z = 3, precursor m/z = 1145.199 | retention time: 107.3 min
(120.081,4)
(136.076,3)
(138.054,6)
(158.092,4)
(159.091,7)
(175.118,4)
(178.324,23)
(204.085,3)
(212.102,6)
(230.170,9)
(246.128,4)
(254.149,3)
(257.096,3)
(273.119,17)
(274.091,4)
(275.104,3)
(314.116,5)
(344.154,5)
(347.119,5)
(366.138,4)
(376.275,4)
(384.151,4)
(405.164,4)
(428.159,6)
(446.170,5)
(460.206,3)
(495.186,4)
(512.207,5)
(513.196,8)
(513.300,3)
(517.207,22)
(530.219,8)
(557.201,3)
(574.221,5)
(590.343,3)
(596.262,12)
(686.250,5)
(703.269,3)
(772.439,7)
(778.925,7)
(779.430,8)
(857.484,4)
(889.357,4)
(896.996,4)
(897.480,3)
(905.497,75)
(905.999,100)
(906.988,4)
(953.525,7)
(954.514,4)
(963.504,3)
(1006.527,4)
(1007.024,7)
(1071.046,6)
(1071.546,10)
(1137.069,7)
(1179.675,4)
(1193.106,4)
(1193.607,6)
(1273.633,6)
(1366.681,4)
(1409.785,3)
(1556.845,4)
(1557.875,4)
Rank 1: (+42.01)-MTGNAGEWC(+57.02)LMESDPGVFTELIK(+229.16)GFGC(+57.02)R (99%)
Modifications: acetylation on the N-terminus, carbamidomethylation on C9, a TMT 6/10/11-plex tag on K23 and carbamidomethylation on C27
Molecular formula: C146[13C]4H230N37[15N]O46S4
Explained intensity: 75%
Backbone bonds with an ion: 16 of 27
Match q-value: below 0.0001
From protein: Ubiquitin carboxyl-terminal hydrolase isozyme L5 (UCHL5, Q9Y5K5)
Location: 1-28
Measured neutral mass: 3432.575 Da
Residues whose order the peaks leave open: M1-T2, G3-N4, L10-M11, S13-D14, P15-V17, T19-E20, G24-C27
Ions assigned: 175.118 -> y1+; 596.262 -> y5+; 953.525 -> y6+; 1179.675 -> y8+; 590.343 -> y8++; 1409.785 -> y10+; 1556.845 -> y11+; 778.925 -> y11++; 905.497 -> y14++; 1006.527 -> y16++; 1071.046 -> y17++; 1193.106 -> y19++; 275.104 -> b2+; 446.170 -> b4+; 517.207 -> b5+; 574.221 -> b6+; 703.269 -> b7+; 889.357 -> b8+; 158.092 -> y1-NH3+; 896.996 -> y14-NH3++; 954.514 -> y15-NH3++; 257.096 -> b2-H2O+; 314.116 -> b3-H2O+; 428.159 -> b4-H2O+; 557.201 -> b6-NH3+; 686.250 -> b7-NH3+; 254.149 -> PGV internal; 273.119 -> TGN internal; 344.154 -> TGNA internal; 347.119 -> WC(+57.02) internal; 405.164 -> C(+57.02)LM internal; 120.081 -> Imm-F; 159.091 -> Imm-W; 230.170 -> whole tag; 779.430 -> y11++ 13C; 905.999 -> y14++ 13C; 1007.024 -> y16++ 13C; 1071.546 -> y17++ 13C; 1193.607 -> y19++ 13C

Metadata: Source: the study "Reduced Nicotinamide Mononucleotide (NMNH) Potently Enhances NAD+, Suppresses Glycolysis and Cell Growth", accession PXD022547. Material from Homo sapiens was analysed. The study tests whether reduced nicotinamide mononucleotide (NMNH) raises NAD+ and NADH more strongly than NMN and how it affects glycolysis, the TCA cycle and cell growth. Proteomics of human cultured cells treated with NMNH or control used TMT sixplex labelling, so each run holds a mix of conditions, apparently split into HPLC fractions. The sample: material: cultured cells. The peptides come from proteins digested with trypsin. Fragmentation was carried out by HCD, with Orbitrap Fusion Lumos as the instrument.